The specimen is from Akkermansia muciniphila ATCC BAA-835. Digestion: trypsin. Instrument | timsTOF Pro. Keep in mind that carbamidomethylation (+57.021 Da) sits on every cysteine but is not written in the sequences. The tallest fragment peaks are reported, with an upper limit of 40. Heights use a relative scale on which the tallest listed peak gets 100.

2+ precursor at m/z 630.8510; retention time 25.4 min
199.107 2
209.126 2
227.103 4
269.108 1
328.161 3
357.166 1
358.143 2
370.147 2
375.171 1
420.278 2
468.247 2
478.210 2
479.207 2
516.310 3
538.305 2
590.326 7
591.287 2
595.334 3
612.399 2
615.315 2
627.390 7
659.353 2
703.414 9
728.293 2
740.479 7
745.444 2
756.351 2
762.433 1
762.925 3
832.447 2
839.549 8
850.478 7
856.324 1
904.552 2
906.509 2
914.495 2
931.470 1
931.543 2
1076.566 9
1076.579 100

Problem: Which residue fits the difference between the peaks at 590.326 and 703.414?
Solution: They sit 113.088 apart, and that matches leucine or isoleucine (L/I) (residue mass 113.084).

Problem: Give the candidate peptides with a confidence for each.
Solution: ALPEFLQMIAK 95%

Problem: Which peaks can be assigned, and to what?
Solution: 590.33 = y5 | 703.41 = y6 | 850.48 = y7 | 1076.58 = y9 | 595.33 = y10^2 | 199.11 = internal-PE-28 | 227.10 = internal-PE | 615.32 = internal-PEFLQ

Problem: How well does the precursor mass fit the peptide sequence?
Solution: Theoretical m/z 630.8547; mass error -5.8 ppm.

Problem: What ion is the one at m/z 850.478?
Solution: You are looking at y7 at m/z 850.478, which corresponds to the last 7 residues (FLQMIAK), charge 1+.

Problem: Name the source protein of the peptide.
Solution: Peptidase M60 domain-containing protein (Amuc_0908, B2UQK5), residues 196 to 206.